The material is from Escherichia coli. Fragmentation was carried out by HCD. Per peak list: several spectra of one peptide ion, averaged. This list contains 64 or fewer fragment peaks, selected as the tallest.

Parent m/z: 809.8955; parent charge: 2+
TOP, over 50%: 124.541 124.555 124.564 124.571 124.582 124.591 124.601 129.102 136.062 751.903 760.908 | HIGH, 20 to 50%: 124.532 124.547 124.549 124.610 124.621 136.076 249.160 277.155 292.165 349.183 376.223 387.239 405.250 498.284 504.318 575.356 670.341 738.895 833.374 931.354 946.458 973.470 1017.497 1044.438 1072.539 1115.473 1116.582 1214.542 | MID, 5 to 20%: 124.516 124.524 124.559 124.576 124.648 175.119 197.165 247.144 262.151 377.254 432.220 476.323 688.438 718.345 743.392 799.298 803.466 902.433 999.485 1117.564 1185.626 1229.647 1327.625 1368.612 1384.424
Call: KYIVALDQGTT(ph)SSR
Confidence: fair, 75%
Could also be: KYIVALDQGT(ph)TSSR - speculative, 15%; KYIVALDQGTTS(ph)SR - speculative, 10%
Source protein: Glycerol kinase (glpK, P0A6F3) | Position in protein: 5-18
Fragment ions under the best match:
136.076 Imm-Y
175.119 y1+
262.151 y2+
292.165 b2+
349.183 y3+
376.223 int YIV
377.254 a3+
387.239 b3-H2O+
405.250 b3+
432.220 y4-H3PO4+
476.323 a4+
504.318 b4+
575.356 b5+
688.438 b6+
718.345 y7-H3PO4+
760.908 p-H3PO4++
799.298 y7-NH3+
803.466 b7+
833.374 y8-H3PO4+
931.354 y8+
946.458 y9-H3PO4+
1017.497 y10-H3PO4+
1044.438 y9+
1115.473 y10+
1214.542 y11+
1229.647 y12-H3PO4+
1327.625 y12+